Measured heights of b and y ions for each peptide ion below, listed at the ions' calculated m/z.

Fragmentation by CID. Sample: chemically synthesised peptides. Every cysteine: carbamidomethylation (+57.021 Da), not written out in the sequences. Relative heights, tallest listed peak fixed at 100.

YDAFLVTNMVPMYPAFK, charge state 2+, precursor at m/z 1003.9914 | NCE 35
279.098;1 = b2,
294.181;1 = y2,
350.135;1 = b3,
365.218;1 = y3,
462.271;20 = y4,
497.203;1 = b4,
542.272;1 = y9 2+,
599.293;1 = y10 2+,
610.287;3 = b5,
625.334;3 = y5,
649.817;1 = y11 2+,
699.351;1 = y12 2+,
709.356;6 = b6,
756.375;1 = y6,
810.403;2 = b7,
829.428;1 = y14 2+,
853.428;100 = y7,
922.460;1 = y16 2+,
924.446;3 = b8,
952.496;21 = y8,
1055.487;10 = b9,
1083.537;7 = y9,
1154.555;37 = b10,
1197.579;9 = y10,
1251.608;1 = b11,
1298.627;20 = y11,
1382.648;2 = b12,
1397.696;8 = y12,
1510.780;3 = y13,
1545.712;11 = b13,
1642.764;1 = b14,
1657.848;1 = y14,
1713.802;1 = b15,
1728.885;1 = y15,
1843.912;1 = y16,
1860.870;1 = b16

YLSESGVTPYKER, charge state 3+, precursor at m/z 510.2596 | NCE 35
175.119;1 = y1,
277.155;17 = b2,
298.164;1 = y4 2+,
304.162;1 = y2,
346.690;2 = y5 2+,
364.187;1 = b3,
397.214;2 = y6 2+,
432.257;1 = y3,
446.748;1 = y7 2+,
475.259;5 = y8 2+,
493.229;1 = b4,
518.775;6 = y9 2+,
580.261;1 = b5,
583.296;4 = y10 2+,
613.309;1 = b11 2+,
626.812;100 = y11 2+,
637.283;1 = b6,
677.830;1 = b12 2+,
683.354;9 = y12 2+,
692.373;2 = y5,
736.351;1 = b7,
793.420;1 = y6,
837.399;1 = b8,
892.489;1 = y7,
949.510;1 = y8,
1036.542;1 = y9,
1097.515;1 = b10

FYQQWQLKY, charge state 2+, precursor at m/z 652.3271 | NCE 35
182.081;1 = y1,
276.163;1 = y4 2+,
310.176;30 = y2,
311.139;14 = b2,
369.203;1 = y5 2+,
423.260;16 = y3,
439.198;11 = b3,
497.261;14 = y7 2+,
551.319;12 = y4,
561.790;19 = b8 2+,
567.256;17 = b4,
578.793;5 = y8 2+,
737.398;19 = y5,
753.336;28 = b5,
865.457;26 = y6,
881.394;25 = b6,
993.515;32 = y7,
994.478;100 = b7,
1122.573;9 = b8,
1156.579;2 = y8

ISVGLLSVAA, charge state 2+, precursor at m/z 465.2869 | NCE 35
161.092;7 = y2,
201.123;2 = b2,
260.160;4 = y3,
300.192;3 = b3,
347.193;71 = y4,
357.213;7 = b4,
460.277;1 = y5,
470.297;11 = b5,
573.361;3 = y6,
583.381;100 = b6,
630.382;1 = y7,
670.413;6 = b7,
729.451;3 = y8,
769.482;6 = b8,
816.483;6 = y9,
840.519;9 = b9

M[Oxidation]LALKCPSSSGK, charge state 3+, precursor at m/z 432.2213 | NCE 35
146.087;1 = y3 2+,
147.113;16 = y1,
204.134;3 = y2,
233.119;35 = y5 2+,
261.127;24 = b2,
281.645;8 = y6 2+,
287.175;3 = b5 2+,
291.166;2 = y3,
332.164;20 = b3,
361.661;13 = y7 2+,
367.190;13 = b6 2+,
378.198;21 = y4,
425.708;72 = y8 2+,
459.233;5 = b8 2+,
465.230;7 = y5,
482.250;37 = y9 2+,
502.749;7 = b9 2+,
517.769;100 = y10 2+,
562.283;23 = y6,
573.343;7 = b5,
574.311;35 = y11 2+,
574.776;35 = b11 2+,
722.314;7 = y7,
733.374;6 = b6,
830.426;1 = b7,
850.409;1 = y8,
917.458;1 = b8,
1004.490;1 = b9,
1034.530;1 = y10

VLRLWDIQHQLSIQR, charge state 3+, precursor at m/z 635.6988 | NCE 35
185.134;1 = b3 2+,
213.160;1 = b2,
252.150;1 = y4 2+,
303.178;3 = y2,
369.261;4 = b3,
372.722;3 = y6 2+,
392.229;3 = b6 2+,
416.262;5 = y3,
441.251;50 = y7 2+,
448.771;4 = b7 2+,
482.345;3 = b4,
503.294;33 = y4,
505.281;5 = y8 2+,
512.801;4 = b8 2+,
561.823;49 = y9 2+,
581.330;36 = b9 2+,
616.378;63 = y5,
619.336;14 = y10 2+,
645.359;16 = b10 2+,
668.424;5 = b5,
701.901;21 = b11 2+,
712.376;5 = y11 2+,
744.436;54 = y6,
745.417;28 = b12 2+,
768.918;5 = y12 2+,
783.451;100 = b6,
846.968;5 = y13 2+,
865.989;6 = b14 2+,
881.495;36 = y7,
896.535;17 = b7,
903.510;3 = y14 2+,
1009.554;5 = y8,
1024.594;43 = b8,
1122.638;1 = y9,
1161.653;5 = b9,
1289.711;1 = b10,
1402.795;1 = b11

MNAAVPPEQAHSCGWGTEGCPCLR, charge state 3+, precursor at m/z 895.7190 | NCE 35
246.091;1 = b2,
273.147;1 = y4 2+,
317.128;1 = b3,
353.162;1 = y5 2+,
388.165;2 = b4,
446.194;1 = y7 2+,
448.234;1 = y3,
487.233;6 = b5,
496.718;1 = y8 2+,
525.229;1 = y9 2+,
545.286;1 = y4,
584.286;1 = b6,
617.288;1 = b12 2+,
618.268;1 = y10 2+,
646.779;1 = y11 2+,
681.339;1 = b7,
697.303;1 = b13 2+,
705.317;1 = y5,
762.339;1 = y6,
770.310;1 = y13 2+,
810.381;1 = b8,
818.853;1 = b15 2+,
838.840;1 = y14 2+,
847.364;1 = b16 2+,
874.359;2 = y15 2+,
938.388;1 = y16 2+,
938.440;1 = b9,
962.409;1 = b18 2+,
990.920;1 = b19 2+,
992.429;1 = y8,
1002.909;1 = y17 2+,
1009.477;1 = b10,
1049.450;1 = y9,
1051.435;1 = y18 2+,
1070.935;1 = b20 2+,
1099.962;100 = y19 2+,
1119.462;1 = b21 2+,
1146.536;1 = b11,
1149.496;9 = y20 2+,
1185.015;4 = y21 2+,
1199.477;1 = b22 2+,
1220.533;1 = y22 2+,
1233.568;1 = b12,
1235.530;1 = y10,
1256.019;1 = b23 2+,
1277.555;1 = y23 2+,
1292.551;1 = y11,
1452.582;1 = y12,
1539.614;1 = y13,
1636.699;1 = b15,
1747.710;1 = y15

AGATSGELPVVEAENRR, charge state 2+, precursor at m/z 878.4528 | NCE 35
301.151;4 = b4,
331.220;3 = y2,
388.183;3 = b5,
445.204;35 = b6,
445.263;35 = y3,
535.291;54 = y9 2+,
574.247;15 = b7,
574.306;15 = y4,
591.833;100 = y10 2+,
645.343;61 = y5,
656.354;13 = y11 2+,
684.865;32 = y12 2+,
687.331;26 = b8,
728.381;20 = y13 2+,
774.385;13 = y6,
784.384;8 = b9,
791.397;4 = b16 2+,
814.424;52 = y15 2+,
842.934;11 = y16 2+,
883.452;4 = b10,
972.522;4 = y8,
982.520;9 = b11,
1069.575;43 = y9,
1111.563;15 = b12,
1182.600;15 = b13,
1182.659;15 = y10,
1311.643;12 = b14,
1311.702;12 = y11,
1368.723;3 = y12,
1425.686;2 = b15,
1455.755;2 = y13,
1556.803;1 = y14,
1581.787;24 = b16,
1627.840;1 = y15

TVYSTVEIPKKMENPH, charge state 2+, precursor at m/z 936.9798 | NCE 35
364.187;1 = b3,
367.172;1 = y3,
451.219;1 = b4,
490.753;1 = y8 2+,
496.215;2 = y4,
547.295;1 = y9 2+,
559.808;1 = b10 2+,
611.816;1 = y10 2+,
627.255;10 = y5,
651.335;2 = b6,
661.350;3 = y11 2+,
689.376;1 = b12 2+,
755.350;25 = y6,
755.390;25 = y13 2+,
780.377;6 = b7,
810.919;6 = b14 2+,
836.922;35 = y14 2+,
859.445;46 = b15 2+,
883.445;8 = y7,
893.461;9 = b8,
980.498;100 = y8,
1093.582;22 = y9,
1118.609;1 = b10,
1222.625;28 = y10,
1246.704;3 = b11,
1321.693;11 = y11,
1377.745;2 = b12,
1422.741;4 = y12,
1506.787;8 = b13,
1509.773;2 = y13,
1620.830;22 = b14,
1672.836;2 = y14,
1717.883;43 = b15

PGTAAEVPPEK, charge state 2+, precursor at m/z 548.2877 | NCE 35
155.081;1 = b2,
256.129;9 = b3,
276.155;1 = y2,
285.168;1 = y5 2+,
327.166;9 = b4,
373.208;7 = y3,
385.208;1 = y7 2+,
398.203;9 = b5,
470.261;100 = y4,
471.251;21 = y9 2+,
527.246;17 = b6,
569.329;22 = y5,
626.314;48 = b7,
698.372;24 = y6,
723.367;4 = b8,
769.409;33 = y7,
820.420;1 = b9,
840.446;15 = y8,
941.494;12 = y9,
949.463;8 = b10,
998.515;7 = y10

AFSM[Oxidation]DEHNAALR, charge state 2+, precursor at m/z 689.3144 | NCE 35
219.113;3 = b2,
288.203;11 = y2,
306.145;3 = b3,
341.193;1 = y6 2+,
359.240;13 = y3,
405.714;1 = y7 2+,
430.277;14 = y4,
453.180;1 = b4,
463.228;4 = y8 2+,
510.198;1 = b9 2+,
536.746;16 = y9 2+,
544.320;34 = y5,
568.207;8 = b5,
580.262;100 = y10 2+,
602.259;1 = b11 2+,
653.796;17 = y11 2+,
681.379;43 = y6,
697.250;1 = b6,
810.422;26 = y7,
834.309;13 = b7,
925.449;24 = y8,
948.352;7 = b8,
1019.389;9 = b9,
1072.484;4 = y9,
1090.426;8 = b10,
1159.516;8 = y10,
1203.510;11 = b11,
1306.584;1 = y11

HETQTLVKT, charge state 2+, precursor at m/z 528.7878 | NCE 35
248.160;20 = y2,
267.109;16 = b2,
281.184;1 = y5 2+,
299.135;1 = b5 2+,
345.213;1 = y6 2+,
347.229;10 = y3,
355.677;3 = b6 2+,
368.156;1 = b3,
405.211;1 = b7 2+,
460.258;3 = y8 2+,
460.313;3 = y4,
469.259;4 = b8 2+,
496.215;2 = b4,
561.361;2 = y5,
597.263;7 = b5,
689.419;2 = y6,
710.347;29 = b6,
790.467;28 = y7,
809.415;100 = b7,
919.509;13 = y8,
937.510;3 = b8

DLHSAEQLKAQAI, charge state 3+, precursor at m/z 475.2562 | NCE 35
183.592;1 = b3 2+,
262.627;1 = b5 2+,
265.668;1 = y5 2+,
450.761;1 = y8 2+,
453.209;1 = b4,
486.280;1 = y9 2+,
529.796;1 = y10 2+,
530.330;16 = y5,
547.285;3 = b10 2+,
598.325;3 = y11 2+,
611.315;42 = b11 2+,
646.833;100 = b12 2+,
653.289;10 = b6,
771.472;1 = y7,
781.348;9 = b7,
894.432;29 = b8,
900.515;1 = y8,
1022.527;1 = b9,
1058.584;1 = y10,
1093.564;1 = b10,
1195.643;1 = y11